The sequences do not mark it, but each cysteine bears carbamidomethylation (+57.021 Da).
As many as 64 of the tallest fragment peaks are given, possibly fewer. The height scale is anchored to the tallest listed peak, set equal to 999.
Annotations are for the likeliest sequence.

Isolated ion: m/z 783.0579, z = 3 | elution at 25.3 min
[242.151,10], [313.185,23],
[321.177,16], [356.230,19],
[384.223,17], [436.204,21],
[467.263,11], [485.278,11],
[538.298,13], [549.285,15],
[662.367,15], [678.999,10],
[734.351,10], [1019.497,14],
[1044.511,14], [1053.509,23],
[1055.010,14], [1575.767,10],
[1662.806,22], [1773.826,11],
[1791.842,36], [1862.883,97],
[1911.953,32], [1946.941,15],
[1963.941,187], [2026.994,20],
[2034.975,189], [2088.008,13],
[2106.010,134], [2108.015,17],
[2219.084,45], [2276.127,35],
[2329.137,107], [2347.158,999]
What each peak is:
- 242.151: b3+
- 313.185: b4+
- 321.177: y3+
- 356.230: a5+
- 384.223: b5+
- 436.204: y4+
- 467.263: b6-H2O+
- 485.278: b6+
- 538.298: b7-H2O+
- 549.285: y5+
- 662.367: y6+
- 1019.497: y9+
- 1044.511: y19-H2O++
- 1053.509: y19++
- 1575.767: y13+
- 1662.806: y14+
- 1773.826: y15-H2O+
- 1791.842: y15+
- 1862.883: y16+
- 1911.953: b18+
- 1946.941: y17-NH3+
- 1963.941: y17+
- 2026.994: b19+
- 2034.975: y18+
- 2088.008: y19-H2O+
- 2106.010: y19+
- 2219.084: y20+
- 2276.127: y21+
- 2347.158: p+
Candidates:
* AGLAATAESYKQHNQDLIN(+0.98)SSK (confidence 99%)
Modified residues: deamidation on N19
Elemental formula: C99H159N29O37
Mass error: +2.9 ppm
Explained intensity: 93%
Backbone bonds with an ion: 14 of 21
Precursor neutral mass: 2346.152 Da

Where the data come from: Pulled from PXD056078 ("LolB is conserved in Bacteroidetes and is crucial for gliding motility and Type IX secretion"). The sample originates from Flavobacterium johnsoniae. The protein sample was treated with trypsin for digestion. Analysis was carried out on timsTOF Pro.